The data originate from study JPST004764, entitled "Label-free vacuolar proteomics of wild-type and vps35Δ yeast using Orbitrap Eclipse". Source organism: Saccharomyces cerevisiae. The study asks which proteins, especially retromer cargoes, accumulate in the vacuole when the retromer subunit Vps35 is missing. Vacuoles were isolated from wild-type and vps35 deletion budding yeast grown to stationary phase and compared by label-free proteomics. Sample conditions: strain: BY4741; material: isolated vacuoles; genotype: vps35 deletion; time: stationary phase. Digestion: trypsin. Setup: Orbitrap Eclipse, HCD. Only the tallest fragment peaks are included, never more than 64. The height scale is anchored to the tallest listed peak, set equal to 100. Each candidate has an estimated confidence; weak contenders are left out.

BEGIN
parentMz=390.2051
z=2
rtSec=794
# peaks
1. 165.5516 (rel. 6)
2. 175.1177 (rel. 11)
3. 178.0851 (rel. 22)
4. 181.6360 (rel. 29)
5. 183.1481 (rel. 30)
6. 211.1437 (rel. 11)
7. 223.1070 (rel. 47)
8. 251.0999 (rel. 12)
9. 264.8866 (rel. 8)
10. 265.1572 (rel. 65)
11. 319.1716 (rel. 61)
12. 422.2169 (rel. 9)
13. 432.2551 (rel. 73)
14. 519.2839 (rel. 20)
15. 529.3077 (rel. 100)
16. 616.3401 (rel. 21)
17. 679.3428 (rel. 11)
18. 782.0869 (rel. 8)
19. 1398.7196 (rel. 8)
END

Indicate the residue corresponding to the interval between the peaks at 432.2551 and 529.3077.
The gap comes to 97.0526. The residue that fits is proline (P), residue mass 97.0528.

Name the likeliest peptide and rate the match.
YSPLGSR
Chance of being right: 99%

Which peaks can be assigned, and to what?
ion	m/z
y5	529.3077
y4	432.2551
y5 2+	265.1572
y3	319.1716
a2	223.1070
int(PL-CO)	183.1481
y6	616.3401
b2	251.0999
y1	175.1177
int(PL)	211.1437

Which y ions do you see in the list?
y1, y3, y4, y5 and y6.

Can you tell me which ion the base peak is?
The peak at m/z 529.3077 is y5: the last 5 residues (PLGSR), charge 1+.

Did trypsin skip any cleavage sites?
No, none.